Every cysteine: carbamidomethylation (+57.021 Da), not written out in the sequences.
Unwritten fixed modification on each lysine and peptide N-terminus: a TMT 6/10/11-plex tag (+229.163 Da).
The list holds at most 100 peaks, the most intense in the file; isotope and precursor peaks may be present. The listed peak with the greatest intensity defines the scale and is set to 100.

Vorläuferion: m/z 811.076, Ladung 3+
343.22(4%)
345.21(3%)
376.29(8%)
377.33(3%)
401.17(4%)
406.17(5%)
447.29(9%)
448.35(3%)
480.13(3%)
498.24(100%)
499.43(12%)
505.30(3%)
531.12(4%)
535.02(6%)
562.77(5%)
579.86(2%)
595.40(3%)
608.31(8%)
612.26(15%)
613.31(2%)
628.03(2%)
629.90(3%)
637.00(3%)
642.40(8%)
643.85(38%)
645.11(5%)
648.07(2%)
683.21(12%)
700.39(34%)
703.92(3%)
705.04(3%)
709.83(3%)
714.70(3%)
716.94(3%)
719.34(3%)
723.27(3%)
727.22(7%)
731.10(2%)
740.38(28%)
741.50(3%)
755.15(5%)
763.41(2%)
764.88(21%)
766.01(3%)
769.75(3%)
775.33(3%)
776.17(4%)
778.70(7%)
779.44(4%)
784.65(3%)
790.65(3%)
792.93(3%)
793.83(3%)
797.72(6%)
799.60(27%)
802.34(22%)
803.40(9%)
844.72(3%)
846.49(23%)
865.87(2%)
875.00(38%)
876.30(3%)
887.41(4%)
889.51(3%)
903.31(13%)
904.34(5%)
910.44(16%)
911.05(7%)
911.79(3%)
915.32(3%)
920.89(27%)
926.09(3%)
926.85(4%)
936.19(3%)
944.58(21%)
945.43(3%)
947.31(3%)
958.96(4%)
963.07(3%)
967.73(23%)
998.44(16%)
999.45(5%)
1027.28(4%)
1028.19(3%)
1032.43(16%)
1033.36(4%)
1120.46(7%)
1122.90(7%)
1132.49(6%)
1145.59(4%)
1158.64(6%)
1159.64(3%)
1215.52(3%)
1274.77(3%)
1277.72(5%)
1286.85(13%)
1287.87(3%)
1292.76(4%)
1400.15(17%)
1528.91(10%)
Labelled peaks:
  401.17 y3 +PER
  498.24 y4 +P
  612.26 y5 +N
  683.21 y6 +A
  740.38 y7 +G
  903.31 y8 +Y
  1032.43 y9 +E
  1145.59 y10 +I
  343.22 b1 +I
  642.40 b3 +WL
  802.34 b4 +C
  998.44 b6 +PV
  1158.64 b7 +C
  1215.52 b8 +G
  1286.85 b9 +A
  643.85 b9²⁺
  700.39 b10²⁺ +I
  1528.91 b11 +E
  764.88 b11²⁺
  846.49 b12²⁺ +Y
  875.00 b13²⁺ +G
  910.44 b14²⁺ +A
  967.73 b15²⁺ +N
  499.43 y4 iso1
  613.31 y5 iso1
  741.50 y7 iso1
  803.40 b4 iso1
  904.34 y8 iso1
  999.45 b6 iso1
  1033.36 y9 iso1
  1159.64 b7 iso1
  1287.87 b9 iso1
Likeliest peptide: IWLCPVCGAIEYGANPPER, almost certain
Mods: only the fixed ones | Elemental formula: C106[13C]4H168N27[15N]O30S2 | Matched intensity: 60% | Bonds covered: 14 of 18 | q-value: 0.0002 | Organism: Paratrimastix pyriformis | Residues whose order the peaks leave open: W2-L3, P5-V6, P17-R19

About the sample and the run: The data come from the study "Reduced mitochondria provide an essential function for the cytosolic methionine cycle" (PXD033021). The material is from Paratrimastix pyriformis. The study maps the subcellular proteome of the free-living anaerobic flagellate Paratrimastix pyriformis, which has reduced mitochondria, using LOPIT. Differential centrifugation fractions were TMT-labelled, pooled into one multiplex and split into high-pH reversed-phase fractions, to assign proteins to organelles including those of one-carbon folate metabolism. Sample conditions: material: cells; tmt channels: differential centrifugation subcellular fractions (LOPIT). enzyme=trypsin. Data were collected with CID fragmentation on Orbitrap Fusion. Fragment m/z values are accurate only to about 0.5.